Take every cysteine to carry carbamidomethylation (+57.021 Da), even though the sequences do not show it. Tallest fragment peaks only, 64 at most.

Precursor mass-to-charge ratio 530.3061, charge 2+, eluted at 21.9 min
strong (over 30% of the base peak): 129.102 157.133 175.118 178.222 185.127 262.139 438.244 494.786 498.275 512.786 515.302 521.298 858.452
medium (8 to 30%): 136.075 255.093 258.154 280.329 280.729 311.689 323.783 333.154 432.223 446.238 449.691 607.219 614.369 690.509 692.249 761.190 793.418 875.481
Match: ALGGFVPSRR
Posterior probability: 99%
Other candidates: none close
PTMs: none; Elemental formula: C47H78N16O12; Calculated mass: 1058.5985 Da; Error: -0.8 ppm; Matched intensity: 54%; Cleavages seen: 5 of 9; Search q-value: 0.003; Protein: Pyruvate dehydrogenase E1 component (aceE, A0R0B0); Location: 491-500; Organism: Mycolicibacterium smegmatis; Observed mass: 1058.598 Da; Residues whose order the peaks leave open: G3-F5, P7-R9
Interpreted peaks:
ion	m/z
a2	157.13
y1	175.12
y4	515.30
y8 2+	438.24
y4-NH3	498.28
y8-NH3	858.45
y9 2+	494.79
b2	185.13
precursor-H2O 2+	521.30
b5	446.24
y5	614.37
y8	875.48

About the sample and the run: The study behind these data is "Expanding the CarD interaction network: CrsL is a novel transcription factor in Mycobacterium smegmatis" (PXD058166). Taxonomy: Mycolicibacterium smegmatis. Experimental condition: material: cells; genotype: ApeB-FLAG; treatment: anhydrotetracycline induction; dose: 10 ng/mL anhydrotetracycline; time: stationary phase (24 h); medium: Middlebrook 7H9 with 0.2% glycerol and 0.05% Tween 80; extract: anti-FLAG immunoprecipitation eluate. Digestion of the proteins employed trypsin. Instrument: Orbitrap Fusion Lumos; fragmentation: HCD.